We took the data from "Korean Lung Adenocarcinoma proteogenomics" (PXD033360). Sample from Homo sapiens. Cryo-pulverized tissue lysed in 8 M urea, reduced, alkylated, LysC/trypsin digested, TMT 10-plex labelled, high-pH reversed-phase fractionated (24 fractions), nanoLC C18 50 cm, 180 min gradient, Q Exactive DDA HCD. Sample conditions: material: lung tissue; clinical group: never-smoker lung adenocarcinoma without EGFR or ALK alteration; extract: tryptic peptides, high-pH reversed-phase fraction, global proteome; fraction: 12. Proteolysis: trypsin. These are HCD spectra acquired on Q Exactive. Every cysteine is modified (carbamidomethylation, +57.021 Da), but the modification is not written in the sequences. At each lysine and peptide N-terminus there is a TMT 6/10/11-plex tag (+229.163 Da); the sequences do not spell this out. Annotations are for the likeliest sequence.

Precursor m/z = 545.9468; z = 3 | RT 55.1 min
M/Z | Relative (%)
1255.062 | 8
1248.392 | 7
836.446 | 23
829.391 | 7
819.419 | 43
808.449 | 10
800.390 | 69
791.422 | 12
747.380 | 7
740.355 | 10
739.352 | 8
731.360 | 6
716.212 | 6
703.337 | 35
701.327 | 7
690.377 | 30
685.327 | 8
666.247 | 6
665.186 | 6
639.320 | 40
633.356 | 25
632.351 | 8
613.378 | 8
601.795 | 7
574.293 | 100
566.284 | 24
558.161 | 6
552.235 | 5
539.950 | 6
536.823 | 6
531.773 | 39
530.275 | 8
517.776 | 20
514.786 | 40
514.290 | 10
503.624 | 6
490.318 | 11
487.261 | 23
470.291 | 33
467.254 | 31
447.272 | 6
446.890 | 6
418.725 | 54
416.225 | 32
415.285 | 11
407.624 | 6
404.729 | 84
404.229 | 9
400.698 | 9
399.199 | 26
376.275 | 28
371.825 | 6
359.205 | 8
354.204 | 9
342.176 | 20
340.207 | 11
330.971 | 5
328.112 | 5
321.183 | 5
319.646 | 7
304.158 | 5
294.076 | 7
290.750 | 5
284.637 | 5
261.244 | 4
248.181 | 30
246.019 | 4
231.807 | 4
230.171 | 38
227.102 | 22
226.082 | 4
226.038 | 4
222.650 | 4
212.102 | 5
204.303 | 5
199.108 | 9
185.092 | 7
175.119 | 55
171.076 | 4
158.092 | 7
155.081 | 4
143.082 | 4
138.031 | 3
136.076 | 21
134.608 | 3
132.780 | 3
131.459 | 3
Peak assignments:
* 175.119 = y_1
* 359.205 = y_3
* 416.225 = y_4
* 487.261 = y_5
* 574.293 = y_6
* 703.337 = y_7
* 800.390 = y_8
* 400.698 = y_8++
* 354.204 = b_4++
* 836.446 = b_5
* 418.725 = b_5++
* 467.254 = b_6++
* 531.773 = b_7++
* 639.320 = b_10++
* 731.360 = b_12++
* 158.092 = y_1-NH3
* 342.176 = y_3-NH3
* 399.199 = y_4-NH3
* 685.327 = y_7-H2O
* 470.291 = b_2-NH3
* 633.356 = b_3-NH3
* 690.377 = b_4-NH3
* 819.419 = b_5-NH3
* 566.284 = b_8-H2O++
* 808.449 = a_5
* 155.081 = internal-GP
* 185.092 = internal-PS
* 199.108 = internal-EP-CO
* 227.102 = internal-EP
* 136.076 = imm. Y
* 230.171 = whole tag
Best candidate: RTYGEPESAGPSR (99%)
Theoretical neutral mass: 1634.8215 Da | Precursor error: -1.8 ppm | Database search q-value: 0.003 | Source protein: Emerin (EMD, P50402) | Species: Homo sapiens | Neutral mass: 1634.819 Da | Order not fixed by the main ion series: R1-G4, P11-S12